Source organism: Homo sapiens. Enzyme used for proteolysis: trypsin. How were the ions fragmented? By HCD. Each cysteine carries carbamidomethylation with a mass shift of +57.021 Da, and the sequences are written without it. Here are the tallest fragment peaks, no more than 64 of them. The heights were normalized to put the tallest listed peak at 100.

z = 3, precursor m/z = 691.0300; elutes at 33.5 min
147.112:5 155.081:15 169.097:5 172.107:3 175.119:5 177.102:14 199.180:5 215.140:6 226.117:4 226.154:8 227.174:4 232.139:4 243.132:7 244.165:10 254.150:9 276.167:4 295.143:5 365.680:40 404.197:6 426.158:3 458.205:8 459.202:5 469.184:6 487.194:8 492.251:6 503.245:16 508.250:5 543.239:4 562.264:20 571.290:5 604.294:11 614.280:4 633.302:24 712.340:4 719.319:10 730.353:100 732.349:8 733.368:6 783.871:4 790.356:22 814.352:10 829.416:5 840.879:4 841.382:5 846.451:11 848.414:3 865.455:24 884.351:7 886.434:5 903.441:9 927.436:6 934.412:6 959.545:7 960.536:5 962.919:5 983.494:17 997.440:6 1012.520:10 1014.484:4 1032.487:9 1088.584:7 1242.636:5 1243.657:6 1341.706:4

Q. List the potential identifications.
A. FKFFYLLEPGVPAGTCPK
Certainty: high

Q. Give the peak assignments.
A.
| m/z | ion |
|---|---|
| 147.112 | y1 |
| 155.081 | int. PG |
| 169.097 | int. PA |
| 199.180 | int. LL-CO |
| 215.140 | int. LE-CO |
| 226.117 | int. PAG |
| 226.154 | y2-H2O |
| 227.174 | int. LL |
| 243.132 | int. LE |
| 244.165 | y2 |
| 254.150 | int. PGV |
| 276.167 | b2 |
| 295.143 | int. FF |
| 365.680 | y7++ |
| 404.197 | y3 |
| 458.205 | int. FFY |
| 487.194 | int. PAGTC |
| 492.251 | y10++ |
| 562.264 | y5 |
| 571.290 | int. FFYL |
| 633.302 | y6 |
| 712.340 | y7-H2O |
| 730.353 | y7 |
| 733.368 | b5 |
| 829.416 | y8 |
| 846.451 | b6 |
| 886.434 | y9 |
| 959.545 | b7 |
| 983.494 | y10 |
| 1088.584 | b8 |
| 1242.636 | b10 |
| 1341.706 | b11 |

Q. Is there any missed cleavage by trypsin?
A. Count: 1. Location: after K2.

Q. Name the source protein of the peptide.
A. Suppressor of tumorigenicity 14 protein (ST14, Q9Y5Y6), residues 382 to 399.